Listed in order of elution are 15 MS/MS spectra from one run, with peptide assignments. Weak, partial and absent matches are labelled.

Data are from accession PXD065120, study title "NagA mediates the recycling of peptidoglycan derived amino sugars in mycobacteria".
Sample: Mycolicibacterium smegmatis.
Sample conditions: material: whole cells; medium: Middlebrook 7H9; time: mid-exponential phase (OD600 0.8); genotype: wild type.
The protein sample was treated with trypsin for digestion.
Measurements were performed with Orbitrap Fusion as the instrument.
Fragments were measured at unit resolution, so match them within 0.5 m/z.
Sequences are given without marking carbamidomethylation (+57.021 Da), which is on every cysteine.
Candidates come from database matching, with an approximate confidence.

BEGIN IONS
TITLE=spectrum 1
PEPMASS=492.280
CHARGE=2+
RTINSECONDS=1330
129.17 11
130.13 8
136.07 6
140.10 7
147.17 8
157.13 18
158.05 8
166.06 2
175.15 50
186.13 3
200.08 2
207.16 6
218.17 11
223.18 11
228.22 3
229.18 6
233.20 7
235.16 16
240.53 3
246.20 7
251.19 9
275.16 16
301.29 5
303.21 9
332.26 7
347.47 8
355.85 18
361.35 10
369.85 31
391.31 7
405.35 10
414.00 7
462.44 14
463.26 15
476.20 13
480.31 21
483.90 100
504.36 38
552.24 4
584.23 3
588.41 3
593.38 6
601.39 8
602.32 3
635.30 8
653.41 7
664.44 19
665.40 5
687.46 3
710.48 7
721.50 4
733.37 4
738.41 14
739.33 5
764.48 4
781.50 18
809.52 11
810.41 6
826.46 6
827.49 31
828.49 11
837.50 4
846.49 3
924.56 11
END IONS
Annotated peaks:
ion	m/z
a1	129.17
imm(Y)	136.07
y1-H2O	157.13
y1	175.15
y2-H2O	228.22
y2-NH3	229.18
y2	246.20
b2-NH3	303.21
b6++	369.85
b3	391.31
y4-NH3	463.26
y4	480.31
b4	504.36
y5	593.38
b5	601.39
b5 iso1	602.32
y6	664.44
y6 iso1	665.40
a6	710.48
b6-NH3	721.50
b6	738.41
b6 iso1	739.33
a7	781.50
b7	809.52
y7	827.49
y7 iso1	828.49
Interpretation: RYALPHAR
Assignment confidence: 99%
Monoisotopic mass: 982.5461 Da | Protein match: ATP-dependent Clp protease proteolytic subunit (clpP, A0R198)

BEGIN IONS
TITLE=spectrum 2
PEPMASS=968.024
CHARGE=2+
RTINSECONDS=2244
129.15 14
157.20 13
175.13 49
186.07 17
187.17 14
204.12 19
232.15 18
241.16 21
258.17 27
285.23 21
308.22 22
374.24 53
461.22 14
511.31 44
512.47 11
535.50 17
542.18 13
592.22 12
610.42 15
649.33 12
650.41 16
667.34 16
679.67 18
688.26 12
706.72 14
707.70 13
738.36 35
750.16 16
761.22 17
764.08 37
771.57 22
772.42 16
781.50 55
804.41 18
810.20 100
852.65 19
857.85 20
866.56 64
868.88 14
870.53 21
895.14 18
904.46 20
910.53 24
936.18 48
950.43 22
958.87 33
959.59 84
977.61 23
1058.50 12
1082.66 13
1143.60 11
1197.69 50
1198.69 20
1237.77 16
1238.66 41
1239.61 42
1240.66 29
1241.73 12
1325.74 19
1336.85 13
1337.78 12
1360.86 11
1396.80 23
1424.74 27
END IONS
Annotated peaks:
ion	m/z
y1-H2O	129.15
y2-H2O	186.07
y2	204.12
b2-NH3	241.16
b2	258.17
y4	374.24
y5	511.31
y5 iso1	512.47
y6	610.42
y7-H2O	649.33
y7-NH3	650.41
y7	667.34
y8	738.36
b17++	781.50
b18++	810.20
b19++	866.56
a10	870.53
b20++	895.14
prec-H2O++	958.87
b12	1082.66
b13	1197.69
b13 iso1	1198.69
b15	1325.74
a16	1396.80
b16	1424.74
Interpretation: TRPAGSGTVAALDAGVHGIGK
Assignment confidence: 99%
Monoisotopic mass: 1934.0334 Da | Protein match: Phosphoribosyl-ATP pyrophosphatase (hisE, A0QZX2)

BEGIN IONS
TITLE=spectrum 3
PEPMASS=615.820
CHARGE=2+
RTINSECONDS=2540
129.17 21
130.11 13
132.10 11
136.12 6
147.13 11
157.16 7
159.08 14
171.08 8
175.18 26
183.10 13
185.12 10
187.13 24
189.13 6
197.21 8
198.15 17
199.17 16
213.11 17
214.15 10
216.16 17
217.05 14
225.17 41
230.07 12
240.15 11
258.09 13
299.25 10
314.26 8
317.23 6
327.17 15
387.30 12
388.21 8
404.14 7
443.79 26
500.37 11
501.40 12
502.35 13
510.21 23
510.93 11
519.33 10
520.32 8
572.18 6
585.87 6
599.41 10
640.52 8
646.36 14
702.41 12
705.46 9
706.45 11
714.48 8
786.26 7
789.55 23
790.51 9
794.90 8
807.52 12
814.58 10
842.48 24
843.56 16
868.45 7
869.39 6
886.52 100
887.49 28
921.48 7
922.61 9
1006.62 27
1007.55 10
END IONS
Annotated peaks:
ion	m/z
b2	129.17
y1-H2O	157.16
y1	175.18
b3-H2O	198.15
b3	216.16
a4	317.23
b4-H2O	327.17
y3	387.30
y8++	443.79
y4	502.35
y6	702.41
y7	789.55
y7 iso1	790.51
y8-H2O	868.45
y8	886.52
y8 iso1	887.49
Interpretation: GASEPSSIDLVR
Assignment confidence: 99%
Monoisotopic mass: 1229.6252 Da | Protein match: Coenzyme A biosynthesis bifunctional protein CoaBC (coaBC, A0QWT2)

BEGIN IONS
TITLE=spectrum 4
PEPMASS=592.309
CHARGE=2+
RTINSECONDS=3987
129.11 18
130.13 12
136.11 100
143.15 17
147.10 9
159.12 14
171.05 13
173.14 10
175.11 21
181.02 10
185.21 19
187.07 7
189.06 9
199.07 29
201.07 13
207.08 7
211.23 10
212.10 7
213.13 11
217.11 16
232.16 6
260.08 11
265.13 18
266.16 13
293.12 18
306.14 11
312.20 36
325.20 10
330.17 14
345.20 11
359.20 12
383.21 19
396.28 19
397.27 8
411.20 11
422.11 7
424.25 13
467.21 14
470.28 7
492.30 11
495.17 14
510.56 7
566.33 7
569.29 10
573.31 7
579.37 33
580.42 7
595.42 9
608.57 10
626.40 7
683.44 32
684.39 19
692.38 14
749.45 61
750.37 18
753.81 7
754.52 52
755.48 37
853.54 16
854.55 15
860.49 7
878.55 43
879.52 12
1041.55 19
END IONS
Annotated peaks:
ion	m/z
imm(Y)	136.11
b2	143.15
y1	175.11
b3	306.14
y3	345.20
y4	492.30
y5	579.37
y5 iso1	580.42
b7 or y6	692.38
y7	749.45
y7 iso1	750.37
y8-H2O	860.49
y8	878.55
y8 iso1	879.52
y9	1041.55
Interpretation: AAYEGISFGIR
Assignment confidence: 99%
Monoisotopic mass: 1182.6033 Da

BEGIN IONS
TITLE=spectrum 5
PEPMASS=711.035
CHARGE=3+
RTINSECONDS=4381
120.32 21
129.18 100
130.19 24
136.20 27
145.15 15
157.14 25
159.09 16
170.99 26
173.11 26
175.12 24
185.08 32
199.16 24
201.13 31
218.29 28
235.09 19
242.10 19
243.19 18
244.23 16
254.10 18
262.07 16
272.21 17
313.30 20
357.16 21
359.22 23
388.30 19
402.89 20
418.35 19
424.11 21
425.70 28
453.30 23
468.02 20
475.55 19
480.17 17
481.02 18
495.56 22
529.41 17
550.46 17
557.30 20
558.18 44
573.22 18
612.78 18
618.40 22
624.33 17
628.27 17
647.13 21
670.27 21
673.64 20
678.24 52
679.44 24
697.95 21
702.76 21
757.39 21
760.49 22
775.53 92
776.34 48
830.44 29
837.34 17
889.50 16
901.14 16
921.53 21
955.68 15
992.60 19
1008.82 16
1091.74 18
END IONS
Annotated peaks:
ion	m/z
imm(F)	120.32
y1-H2O	129.18
y2-NH3	201.13
y2	218.29
y4	480.17
b5	557.30
y6	678.24
y6 iso1	679.44
b7 or y7-H2O	757.39
y7	775.53
y7 iso1	776.34
Interpretation: KAELDLSQSGVDLPPTFDAK
Assignment confidence: 90%
Monoisotopic mass: 2130.0845 Da

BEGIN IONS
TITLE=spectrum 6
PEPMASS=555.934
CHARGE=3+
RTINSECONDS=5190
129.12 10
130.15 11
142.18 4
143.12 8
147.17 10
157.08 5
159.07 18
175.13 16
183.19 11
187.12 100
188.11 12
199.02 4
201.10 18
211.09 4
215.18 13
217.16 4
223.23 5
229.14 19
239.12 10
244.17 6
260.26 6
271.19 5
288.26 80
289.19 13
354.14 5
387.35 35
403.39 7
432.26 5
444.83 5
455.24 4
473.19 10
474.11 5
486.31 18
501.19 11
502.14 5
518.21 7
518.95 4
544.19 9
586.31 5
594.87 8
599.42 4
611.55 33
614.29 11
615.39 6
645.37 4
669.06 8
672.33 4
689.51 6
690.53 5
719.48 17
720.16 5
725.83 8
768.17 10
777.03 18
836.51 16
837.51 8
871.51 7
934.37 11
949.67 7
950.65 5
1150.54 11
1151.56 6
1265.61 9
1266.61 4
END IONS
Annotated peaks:
ion	m/z
y1-H2O	157.08
imm(W)	159.07
y1	175.13
a2	201.10
b2-H2O	211.09
b2	229.14
y2-NH3	271.19
y2	288.26
y6++	387.35
y3	403.39
y7++	444.83
y4-NH3	501.19
y4-NH3 iso1	502.14
y9++	611.55
y10++	669.06
y11++	719.48
y12++	777.03
Interpretation: LDTDWFDVRDDLR
Assignment confidence: 99%
Monoisotopic mass: 1664.7794 Da | Protein match: UDP-galactopyranose mutase (glf, I7GAR6)

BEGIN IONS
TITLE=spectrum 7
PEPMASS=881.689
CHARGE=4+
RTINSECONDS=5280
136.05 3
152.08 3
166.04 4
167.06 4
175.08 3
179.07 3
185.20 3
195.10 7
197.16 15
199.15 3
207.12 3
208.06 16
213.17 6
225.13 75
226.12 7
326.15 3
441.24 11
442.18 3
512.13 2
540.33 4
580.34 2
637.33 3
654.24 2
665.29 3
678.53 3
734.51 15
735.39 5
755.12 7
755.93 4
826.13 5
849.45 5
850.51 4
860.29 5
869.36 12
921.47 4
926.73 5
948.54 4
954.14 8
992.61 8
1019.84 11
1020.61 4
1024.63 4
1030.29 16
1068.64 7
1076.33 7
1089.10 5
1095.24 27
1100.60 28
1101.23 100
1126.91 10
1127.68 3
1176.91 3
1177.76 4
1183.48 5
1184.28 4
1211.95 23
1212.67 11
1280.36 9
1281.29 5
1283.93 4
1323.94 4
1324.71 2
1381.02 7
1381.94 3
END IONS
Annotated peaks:
ion	m/z
y2++	152.08
y1	175.08
a2	197.16
b2-H2O	207.12
b2-NH3	208.06
b2	225.13
y4-H2O	441.24
y4-H2O iso1	442.18
b6	665.29
y7	734.51
y7 iso1	735.39
y13++	755.12
y8	849.45
y15++	869.36
y16++	926.73
y9	948.54
y17++	1019.84
y27+++	1030.29
y29+++	1100.60
y19++	1126.91
y21++	1211.95
y22++	1280.36
y23++	1323.94
Interpretation: SHPDLDVNSHGLTLWDLDREFKVDGFAGVQR
Assignment confidence: 99%
Monoisotopic mass: 3522.7280 Da | Protein match: Multifunctional 2-oxoglutarate metabolism enzyme (kgd, A0R2B1)

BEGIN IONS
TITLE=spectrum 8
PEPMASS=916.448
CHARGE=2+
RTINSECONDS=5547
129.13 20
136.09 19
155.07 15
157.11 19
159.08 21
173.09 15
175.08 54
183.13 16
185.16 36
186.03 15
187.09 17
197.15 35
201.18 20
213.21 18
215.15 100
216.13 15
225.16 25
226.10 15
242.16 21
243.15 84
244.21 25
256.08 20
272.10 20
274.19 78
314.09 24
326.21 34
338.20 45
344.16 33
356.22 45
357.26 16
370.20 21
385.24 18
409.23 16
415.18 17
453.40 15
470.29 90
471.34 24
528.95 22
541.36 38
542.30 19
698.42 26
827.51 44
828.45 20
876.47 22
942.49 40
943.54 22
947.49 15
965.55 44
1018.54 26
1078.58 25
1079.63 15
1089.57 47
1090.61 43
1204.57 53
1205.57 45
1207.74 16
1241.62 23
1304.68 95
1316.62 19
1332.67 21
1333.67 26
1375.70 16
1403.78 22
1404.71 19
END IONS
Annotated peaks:
ion	m/z
imm(Y)	136.09
y1-H2O	157.11
b2	159.08
y1	175.08
b3-H2O	256.08
b3	274.19
y9-H2O	947.49
y9	965.55
y10	1078.58
y10 iso1	1079.63
y11	1241.62
Interpretation: TGDLGM[Oxidation]YLGGELYITGR
Assignment confidence: 90%
Monoisotopic mass: 1830.8822 Da

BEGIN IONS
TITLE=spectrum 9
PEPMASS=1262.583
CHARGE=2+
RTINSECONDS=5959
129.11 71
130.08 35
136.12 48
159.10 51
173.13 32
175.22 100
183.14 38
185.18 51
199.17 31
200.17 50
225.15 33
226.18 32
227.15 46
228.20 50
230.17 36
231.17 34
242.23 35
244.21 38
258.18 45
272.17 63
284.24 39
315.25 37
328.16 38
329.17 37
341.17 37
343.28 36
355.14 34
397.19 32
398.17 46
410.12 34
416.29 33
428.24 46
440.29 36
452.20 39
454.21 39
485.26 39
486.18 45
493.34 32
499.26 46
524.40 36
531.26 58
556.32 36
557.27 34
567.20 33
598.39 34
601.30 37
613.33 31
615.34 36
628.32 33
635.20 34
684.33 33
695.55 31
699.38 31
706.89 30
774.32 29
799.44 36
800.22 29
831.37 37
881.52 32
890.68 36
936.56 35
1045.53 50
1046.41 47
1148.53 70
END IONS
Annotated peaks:
ion	m/z
y1	175.22
b2	185.18
a3	228.20
b5	428.24
b6	499.26
y5	531.26
y9	936.56
y11	1148.53
Interpretation: LAAGDAIGCFGLTEPDFGSNPAGMR
Assignment confidence: 90%
Monoisotopic mass: 2523.1522 Da | Protein match: Acyl CoA dehydrogenase (MSMEI_6506, I7GBF0)

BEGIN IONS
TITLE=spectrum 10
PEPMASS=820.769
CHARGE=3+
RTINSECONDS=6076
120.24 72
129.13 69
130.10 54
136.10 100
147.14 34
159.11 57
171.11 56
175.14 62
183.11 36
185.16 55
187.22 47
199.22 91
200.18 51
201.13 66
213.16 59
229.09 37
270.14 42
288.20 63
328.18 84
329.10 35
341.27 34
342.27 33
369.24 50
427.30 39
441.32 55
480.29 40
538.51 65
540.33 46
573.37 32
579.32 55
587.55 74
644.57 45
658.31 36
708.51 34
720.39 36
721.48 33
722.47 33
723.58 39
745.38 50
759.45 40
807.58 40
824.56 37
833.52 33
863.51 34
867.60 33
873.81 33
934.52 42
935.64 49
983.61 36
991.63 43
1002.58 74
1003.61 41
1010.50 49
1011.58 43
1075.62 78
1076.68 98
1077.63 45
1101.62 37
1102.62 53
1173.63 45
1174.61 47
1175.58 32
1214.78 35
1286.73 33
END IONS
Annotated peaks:
ion	m/z
y1-H2O	129.13
imm(Y)	136.10
y1	147.14
imm(W)	159.11
b2	201.13
y4	480.29
y10++	538.51
b9++ or y11++	587.55
y12++	644.57
b7	824.56
y8	863.51
b8	1010.50
y10	1075.62
b9	1173.63
y11	1174.61
y11 iso1	1175.58
b10	1286.73
Interpretation: AEEQRPIWYLVPDGVVQYVAK
Assignment confidence: 98%
Monoisotopic mass: 2459.2849 Da | Protein match: Probable nicotinate-nucleotide adenylyltransferase (nadD, A0R112)

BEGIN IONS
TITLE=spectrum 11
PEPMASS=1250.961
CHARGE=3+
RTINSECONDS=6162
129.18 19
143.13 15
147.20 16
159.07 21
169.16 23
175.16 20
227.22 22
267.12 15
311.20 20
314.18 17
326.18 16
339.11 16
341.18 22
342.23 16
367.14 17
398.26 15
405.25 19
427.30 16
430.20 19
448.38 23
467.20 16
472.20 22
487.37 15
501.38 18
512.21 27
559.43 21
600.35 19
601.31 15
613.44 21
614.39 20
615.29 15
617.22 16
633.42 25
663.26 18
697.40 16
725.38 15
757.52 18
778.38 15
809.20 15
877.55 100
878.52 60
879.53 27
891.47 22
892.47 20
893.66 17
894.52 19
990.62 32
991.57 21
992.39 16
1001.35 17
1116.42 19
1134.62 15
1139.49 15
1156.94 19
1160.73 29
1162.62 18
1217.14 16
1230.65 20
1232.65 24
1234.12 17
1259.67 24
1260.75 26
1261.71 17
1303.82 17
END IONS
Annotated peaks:
ion	m/z
y1-H2O	129.18
y1	147.20
b2	267.12
y4	448.38
y6	633.42
b7	778.38
y8	877.55
y8 iso1	878.52
b8	891.47
y9	990.62
y9 iso1	991.57
y11	1134.62
b11	1160.73
b12	1259.67
Interpretation: EHPVEADLVIGVPESGTPAAVGYAQESGIPFGQGLMK
Assignment confidence: 90%
Monoisotopic mass: 3749.8611 Da | Protein match: Amidophosphoribosyltransferase (purF, I7GEV3)

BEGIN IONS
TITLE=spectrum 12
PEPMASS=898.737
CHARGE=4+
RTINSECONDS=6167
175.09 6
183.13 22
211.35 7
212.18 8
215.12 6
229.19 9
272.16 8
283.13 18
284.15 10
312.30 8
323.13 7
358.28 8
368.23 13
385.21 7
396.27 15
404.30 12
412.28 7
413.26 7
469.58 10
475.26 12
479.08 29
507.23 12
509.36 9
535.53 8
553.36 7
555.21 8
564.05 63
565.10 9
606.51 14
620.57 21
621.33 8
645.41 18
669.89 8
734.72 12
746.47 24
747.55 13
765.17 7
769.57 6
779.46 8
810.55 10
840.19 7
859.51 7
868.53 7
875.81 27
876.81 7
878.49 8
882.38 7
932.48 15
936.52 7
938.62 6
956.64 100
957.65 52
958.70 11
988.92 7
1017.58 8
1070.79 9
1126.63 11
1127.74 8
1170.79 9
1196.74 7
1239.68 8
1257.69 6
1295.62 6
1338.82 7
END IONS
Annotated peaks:
ion	m/z
b3++	183.13
y2-NH3	229.19
b6++	385.21
y4	404.30
y5	475.26
y10++	479.08
y11++	535.53
b9++	564.05
b10++	620.57
y7	645.41
b11++	669.89
b12++	734.72
y8	746.47
y8 iso1	747.55
b6	769.57
b14++	840.19
y9	859.51
b15++	875.81
b7	882.38
b16++	932.48
y10-H2O	938.62
y10	956.64
b9	1126.63
y12	1170.79
b10	1239.68
y13	1257.69
b11	1338.82
Interpretation: HKVFQEIEDIVEPNAILGSNTSTLPITGLATGVK
Assignment confidence: 99%
Monoisotopic mass: 3590.9196 Da | Protein match: 3-hydroxyacyl-CoA dehydrogenase (MSMEG_5720, A0R465)

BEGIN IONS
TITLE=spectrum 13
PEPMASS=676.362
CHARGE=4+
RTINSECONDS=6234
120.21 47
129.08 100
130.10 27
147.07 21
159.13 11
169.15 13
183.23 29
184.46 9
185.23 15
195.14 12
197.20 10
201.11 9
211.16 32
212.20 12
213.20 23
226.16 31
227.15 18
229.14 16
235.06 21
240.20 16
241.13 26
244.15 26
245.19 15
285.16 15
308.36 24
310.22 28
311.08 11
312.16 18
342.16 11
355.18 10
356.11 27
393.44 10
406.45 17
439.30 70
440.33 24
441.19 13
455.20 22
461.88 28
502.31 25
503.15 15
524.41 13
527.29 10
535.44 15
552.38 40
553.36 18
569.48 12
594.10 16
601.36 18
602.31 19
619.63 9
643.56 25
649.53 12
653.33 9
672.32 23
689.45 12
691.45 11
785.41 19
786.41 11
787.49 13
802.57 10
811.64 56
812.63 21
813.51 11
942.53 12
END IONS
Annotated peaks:
ion	m/z
imm(F)	120.21
y1-H2O	129.08
y1	147.07
b3-H2O or y3-H2O	355.18
b3-NH3 or y3-NH3	356.11
y7++	406.45
y4	502.31
y5	601.36
y12++	691.45
b7-H2O	785.41
b7-H2O iso1	786.41
y7	811.64
y7 iso1	812.63
y8	942.53
Interpretation: QEDFIGIHFFSPVDKMPLVEIIK
Assignment confidence: 90%
Monoisotopic mass: 2701.4189 Da | Protein match: 3-hydroxyacyl-CoA dehydrogenase (MSMEG_5720, A0R465)

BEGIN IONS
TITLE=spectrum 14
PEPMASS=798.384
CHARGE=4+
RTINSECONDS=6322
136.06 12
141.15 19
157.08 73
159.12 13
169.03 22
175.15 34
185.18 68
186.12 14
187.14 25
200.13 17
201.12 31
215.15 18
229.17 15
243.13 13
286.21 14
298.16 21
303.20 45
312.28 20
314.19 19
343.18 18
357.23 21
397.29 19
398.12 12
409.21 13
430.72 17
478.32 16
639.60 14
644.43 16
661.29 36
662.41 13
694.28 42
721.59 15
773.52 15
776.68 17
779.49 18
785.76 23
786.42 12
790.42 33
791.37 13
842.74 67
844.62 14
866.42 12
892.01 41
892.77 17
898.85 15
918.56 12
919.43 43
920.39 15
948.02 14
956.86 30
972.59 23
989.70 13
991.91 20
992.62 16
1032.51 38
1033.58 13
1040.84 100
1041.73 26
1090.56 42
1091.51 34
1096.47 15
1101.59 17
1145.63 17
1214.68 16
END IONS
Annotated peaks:
ion	m/z
y1-H2O	157.08
imm(W)	159.12
y1	175.15
a2	187.14
b2	215.15
b3	286.21
y2	303.20
y5	661.29
y5 iso1	662.41
b15++	694.28
y6	790.42
y6 iso1	791.37
b9	844.62
y7	919.43
y7 iso1	920.39
b11	972.59
y8	1032.51
y8 iso1	1033.58
y9	1145.63
Interpretation: TLAMSAIVGGALGDEAGQQM[Oxidation]QLLEEGWDQR
Assignment confidence: 50%
Next best: TLAM[Oxidation]SAIVGGALGDEAGQQMQLLEEGWDQR (40%)
Protein match: Enoyl-[acyl-carrier-protein] reductase [NADH] (inhA, P42829)

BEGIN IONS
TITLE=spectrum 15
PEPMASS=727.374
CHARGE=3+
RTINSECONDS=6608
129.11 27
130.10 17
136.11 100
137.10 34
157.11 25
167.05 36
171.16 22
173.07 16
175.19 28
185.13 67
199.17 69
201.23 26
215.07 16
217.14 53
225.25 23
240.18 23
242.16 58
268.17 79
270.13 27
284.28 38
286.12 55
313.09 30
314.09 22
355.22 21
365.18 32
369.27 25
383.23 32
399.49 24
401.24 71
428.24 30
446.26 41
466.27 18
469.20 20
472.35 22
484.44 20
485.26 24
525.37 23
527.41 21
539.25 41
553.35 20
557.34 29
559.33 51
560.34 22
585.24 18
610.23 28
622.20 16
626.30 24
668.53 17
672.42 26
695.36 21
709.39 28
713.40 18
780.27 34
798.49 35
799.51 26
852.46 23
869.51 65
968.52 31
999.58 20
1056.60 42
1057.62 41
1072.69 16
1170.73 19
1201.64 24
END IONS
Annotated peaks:
ion	m/z
a2	173.07
b2	201.23
y2	217.14
y4	401.24
b11-H2O++	525.37
b5	557.34
y7	668.53
b7-H2O	709.39
b8	798.49
b9-NH3	852.46
b9	869.51
b10	968.52
y11	1056.60
Interpretation: EALQDAVAAVVGATTDGPLPSTP
Assignment confidence: 90%
Monoisotopic mass: 2179.1008 Da | Protein match: dTDP-4-dehydrorhamnose reductase (rmlD, A0QTF8)